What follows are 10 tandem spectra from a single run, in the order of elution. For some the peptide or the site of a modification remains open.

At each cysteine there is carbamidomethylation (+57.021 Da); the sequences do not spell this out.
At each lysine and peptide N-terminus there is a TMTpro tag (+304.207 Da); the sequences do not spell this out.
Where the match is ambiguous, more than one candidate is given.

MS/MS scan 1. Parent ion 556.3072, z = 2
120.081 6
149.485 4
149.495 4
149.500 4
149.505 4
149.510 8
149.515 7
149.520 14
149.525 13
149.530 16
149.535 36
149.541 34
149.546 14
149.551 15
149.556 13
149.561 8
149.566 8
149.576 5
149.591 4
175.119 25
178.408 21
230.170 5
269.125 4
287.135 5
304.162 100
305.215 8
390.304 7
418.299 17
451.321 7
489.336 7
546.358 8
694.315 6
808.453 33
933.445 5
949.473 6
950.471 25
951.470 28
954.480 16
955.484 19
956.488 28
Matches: {"IAGFDER": "99%"}
Peak annotations: imm F = 120.08, y1 = 175.12, y2-NH3 = 287.14, y2 = 304.16, cleaved tag = 305.22, a1 = 390.30, b1 = 418.30, b2 = 489.34, b3 = 546.36, y6 = 694.32, b5 = 808.45

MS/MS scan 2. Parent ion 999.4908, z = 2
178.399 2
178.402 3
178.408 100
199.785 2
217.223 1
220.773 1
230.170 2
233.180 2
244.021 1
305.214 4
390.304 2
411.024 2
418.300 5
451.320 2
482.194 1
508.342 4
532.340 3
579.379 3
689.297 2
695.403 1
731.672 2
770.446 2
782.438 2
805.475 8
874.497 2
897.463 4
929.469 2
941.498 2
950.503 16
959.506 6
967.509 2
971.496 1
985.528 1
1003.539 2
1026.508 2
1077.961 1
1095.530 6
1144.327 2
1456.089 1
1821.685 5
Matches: unassigned

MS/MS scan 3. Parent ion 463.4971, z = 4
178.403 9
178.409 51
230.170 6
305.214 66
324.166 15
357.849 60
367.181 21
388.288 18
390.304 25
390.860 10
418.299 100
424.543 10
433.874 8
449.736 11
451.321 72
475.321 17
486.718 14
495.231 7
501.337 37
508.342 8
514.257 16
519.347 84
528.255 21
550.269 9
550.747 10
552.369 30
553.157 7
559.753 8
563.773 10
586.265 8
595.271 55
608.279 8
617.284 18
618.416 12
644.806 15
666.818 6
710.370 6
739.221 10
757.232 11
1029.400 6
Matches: none found

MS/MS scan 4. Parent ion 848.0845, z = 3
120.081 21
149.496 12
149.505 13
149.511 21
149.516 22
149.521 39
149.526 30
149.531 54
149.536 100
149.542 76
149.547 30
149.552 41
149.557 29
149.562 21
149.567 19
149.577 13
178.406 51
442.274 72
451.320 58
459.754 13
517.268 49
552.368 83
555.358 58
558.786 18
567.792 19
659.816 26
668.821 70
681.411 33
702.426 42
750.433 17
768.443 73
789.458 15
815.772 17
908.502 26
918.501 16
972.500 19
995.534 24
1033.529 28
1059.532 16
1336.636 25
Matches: {"HIFSEDTSDFSGM(+15.99)SETK": "99%"}
Peak annotations: imm F = 120.08, b1 = 442.27, y1 = 451.32, b5 2+ = 459.75, b6 2+ = 517.27, y2 = 552.37, b2 = 555.36, b7-H2O 2+ = 558.79, b7 2+ = 567.79, b9-H2O 2+ = 659.82, b9 2+ = 668.82, y3 = 681.41, b3 = 702.43, y4-H2O = 750.43, y4 = 768.44, b4 = 789.46, y6-CH4SO = 908.50, b5 = 918.50, y6 = 972.50, y7-CH4SO = 995.53, b6 = 1033.53, y7 = 1059.53, b9 = 1336.64

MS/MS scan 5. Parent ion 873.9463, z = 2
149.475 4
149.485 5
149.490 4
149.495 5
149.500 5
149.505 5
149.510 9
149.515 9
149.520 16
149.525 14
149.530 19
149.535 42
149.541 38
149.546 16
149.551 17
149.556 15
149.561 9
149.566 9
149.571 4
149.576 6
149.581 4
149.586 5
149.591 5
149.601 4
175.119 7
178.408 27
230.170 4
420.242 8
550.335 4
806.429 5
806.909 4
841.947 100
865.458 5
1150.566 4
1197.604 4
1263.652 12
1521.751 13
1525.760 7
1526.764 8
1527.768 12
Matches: {"DLM(+15.99)NQLCTYIR": "60%", "something unlisted": "40%"}
Peak annotations: y1 = 175.12, b1 = 420.24, prec-CH4SO 2+ = 841.95, y9-CH4SO = 1150.57, y10-CH4SO = 1263.65

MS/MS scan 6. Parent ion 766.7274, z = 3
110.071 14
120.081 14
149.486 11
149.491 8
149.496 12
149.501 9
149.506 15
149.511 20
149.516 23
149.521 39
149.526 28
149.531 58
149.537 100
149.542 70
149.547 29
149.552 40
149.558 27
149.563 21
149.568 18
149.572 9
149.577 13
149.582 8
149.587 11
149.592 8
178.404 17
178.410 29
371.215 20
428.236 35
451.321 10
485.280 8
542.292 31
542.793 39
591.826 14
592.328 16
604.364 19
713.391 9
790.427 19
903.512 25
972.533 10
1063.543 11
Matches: not identified

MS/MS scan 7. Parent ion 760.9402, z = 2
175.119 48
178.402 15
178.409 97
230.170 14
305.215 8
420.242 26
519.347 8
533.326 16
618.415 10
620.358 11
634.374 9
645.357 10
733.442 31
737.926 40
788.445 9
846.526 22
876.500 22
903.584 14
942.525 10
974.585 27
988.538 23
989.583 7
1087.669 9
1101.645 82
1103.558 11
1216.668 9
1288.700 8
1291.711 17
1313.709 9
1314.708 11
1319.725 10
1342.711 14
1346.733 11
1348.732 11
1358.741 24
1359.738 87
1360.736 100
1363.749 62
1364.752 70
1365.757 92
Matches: {"DLSLLQIQMR": "99%"}
Peak annotations: y1 = 175.12, cleaved tag = 305.22, b1 = 420.24, b2 = 533.33, b3 = 620.36, b4 = 733.44, y6 = 788.45, b5 = 846.53, b6 = 974.59, b7 = 1087.67, y9 = 1101.65

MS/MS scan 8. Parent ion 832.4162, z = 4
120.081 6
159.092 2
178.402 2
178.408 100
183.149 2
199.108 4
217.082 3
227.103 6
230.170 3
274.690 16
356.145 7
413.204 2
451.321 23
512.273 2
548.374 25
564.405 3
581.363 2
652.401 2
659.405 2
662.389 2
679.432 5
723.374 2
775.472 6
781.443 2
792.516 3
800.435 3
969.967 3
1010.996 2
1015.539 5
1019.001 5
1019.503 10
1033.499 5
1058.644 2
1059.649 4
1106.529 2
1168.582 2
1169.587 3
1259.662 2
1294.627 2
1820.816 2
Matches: no reliable match

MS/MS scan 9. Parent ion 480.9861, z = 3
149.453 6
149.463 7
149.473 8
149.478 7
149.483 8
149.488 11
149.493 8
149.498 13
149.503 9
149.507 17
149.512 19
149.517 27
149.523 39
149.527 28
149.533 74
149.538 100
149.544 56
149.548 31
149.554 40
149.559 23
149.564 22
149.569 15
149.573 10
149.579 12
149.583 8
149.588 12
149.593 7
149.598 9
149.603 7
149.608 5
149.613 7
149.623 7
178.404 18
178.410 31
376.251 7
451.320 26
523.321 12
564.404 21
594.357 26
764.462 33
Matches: {"AFALGILK": "99%"}
Peak annotations: b1 = 376.25, y1 = 451.32, b2 = 523.32, y2 = 564.40, b3 = 594.36, b5 = 764.46

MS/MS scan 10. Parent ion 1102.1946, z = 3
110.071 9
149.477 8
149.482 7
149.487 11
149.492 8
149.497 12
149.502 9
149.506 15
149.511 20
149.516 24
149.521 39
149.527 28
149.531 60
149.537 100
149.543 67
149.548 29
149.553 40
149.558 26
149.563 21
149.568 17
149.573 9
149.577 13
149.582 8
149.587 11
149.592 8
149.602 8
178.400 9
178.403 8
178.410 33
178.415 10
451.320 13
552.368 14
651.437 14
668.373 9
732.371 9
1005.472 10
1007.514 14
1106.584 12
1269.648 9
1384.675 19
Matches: {"VLNSCEVYDPATETWTELCPM(+15.99)IEAR": "80%", "something unlisted": "20%"}
Peak annotations: y6-CH4SO = 668.37, y6 = 732.37, b6 = 1007.51, b7 = 1106.58, b8 = 1269.65, b9 = 1384.68

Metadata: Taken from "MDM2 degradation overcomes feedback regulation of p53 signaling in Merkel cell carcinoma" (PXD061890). Sample from Homo sapiens. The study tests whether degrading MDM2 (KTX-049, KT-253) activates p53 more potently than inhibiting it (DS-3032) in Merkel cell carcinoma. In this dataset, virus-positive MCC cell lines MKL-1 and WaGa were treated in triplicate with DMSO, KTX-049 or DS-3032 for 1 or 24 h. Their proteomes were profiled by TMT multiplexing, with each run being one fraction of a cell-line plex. The protease here was trypsin. Spectra from Orbitrap Fusion Lumos, fragmentation method HCD.